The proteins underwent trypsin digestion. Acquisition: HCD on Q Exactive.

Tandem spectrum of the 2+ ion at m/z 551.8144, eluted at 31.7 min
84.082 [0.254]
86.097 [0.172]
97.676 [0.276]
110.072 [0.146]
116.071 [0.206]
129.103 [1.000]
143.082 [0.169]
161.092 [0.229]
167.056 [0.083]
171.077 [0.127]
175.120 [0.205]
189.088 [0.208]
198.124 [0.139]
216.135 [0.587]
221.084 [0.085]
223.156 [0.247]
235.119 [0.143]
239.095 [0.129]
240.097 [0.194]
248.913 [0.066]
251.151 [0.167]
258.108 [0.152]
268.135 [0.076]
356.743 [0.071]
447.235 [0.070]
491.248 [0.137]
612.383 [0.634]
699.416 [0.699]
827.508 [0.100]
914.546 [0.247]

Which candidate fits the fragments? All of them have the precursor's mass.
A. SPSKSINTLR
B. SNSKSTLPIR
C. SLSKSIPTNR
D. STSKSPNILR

Candidate D, STSKSPNILR.

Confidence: 99%
Peak identities:
imm. K-NH3 84.082
imm. L/I 86.097
a2 161.092
b2-H2O 171.077
y1 175.120
b2 189.088
int SK-H2O 198.124
int SK 216.135
b3-H2O 258.108
b5 491.248
y5 612.383
y6 699.416
y7 827.508
y8 914.546